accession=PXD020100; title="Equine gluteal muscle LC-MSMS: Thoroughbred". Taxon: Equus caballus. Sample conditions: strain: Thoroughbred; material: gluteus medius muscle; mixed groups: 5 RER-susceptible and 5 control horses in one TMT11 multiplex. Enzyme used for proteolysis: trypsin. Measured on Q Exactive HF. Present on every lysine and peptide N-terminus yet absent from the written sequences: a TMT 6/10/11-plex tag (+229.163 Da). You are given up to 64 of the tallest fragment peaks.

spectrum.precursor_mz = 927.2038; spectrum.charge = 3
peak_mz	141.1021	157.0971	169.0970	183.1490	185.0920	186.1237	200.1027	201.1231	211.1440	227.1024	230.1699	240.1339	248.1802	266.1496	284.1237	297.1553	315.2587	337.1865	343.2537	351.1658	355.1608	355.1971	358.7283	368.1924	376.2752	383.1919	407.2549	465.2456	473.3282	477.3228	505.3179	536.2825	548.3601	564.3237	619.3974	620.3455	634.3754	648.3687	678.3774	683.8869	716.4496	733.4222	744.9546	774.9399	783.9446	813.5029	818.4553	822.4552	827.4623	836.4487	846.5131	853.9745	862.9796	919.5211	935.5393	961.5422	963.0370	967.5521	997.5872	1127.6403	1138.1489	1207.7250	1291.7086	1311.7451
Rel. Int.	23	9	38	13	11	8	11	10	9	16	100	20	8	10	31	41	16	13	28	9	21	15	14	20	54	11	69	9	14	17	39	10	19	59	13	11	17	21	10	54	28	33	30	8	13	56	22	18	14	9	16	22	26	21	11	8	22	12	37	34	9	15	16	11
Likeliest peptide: LYQSTLLQDGLKDLLDEK 99%
Mods: only the fixed ones | Chemical formula: C117[13C]12H214N25[15N]3O38 | Calculated mass: 2778.5987 Da | Mass error: -3.3 ppm | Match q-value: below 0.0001 | Protein match: Kelch-like protein 41 (KLHL41, F6W4S0) | Location: 37-54 | Species: Equus caballus | Measured neutral mass: 2778.590 Da | Order not fixed by the main ion series: Y2-Q3, S4-T5, L7-D9, L11-K12
Annotation:
tag ion	230.1699
a1	315.2587
b1	343.2537
y1	376.2752
y2	505.3179
y3	620.3455
b3	634.3754
y8++	716.4496
y4	733.4222
y9++	744.9546
b5	822.4552
y5	846.5131
b6	935.5393
y6	961.5422
b13++	967.5521
b16++	1138.1489
b9	1291.7086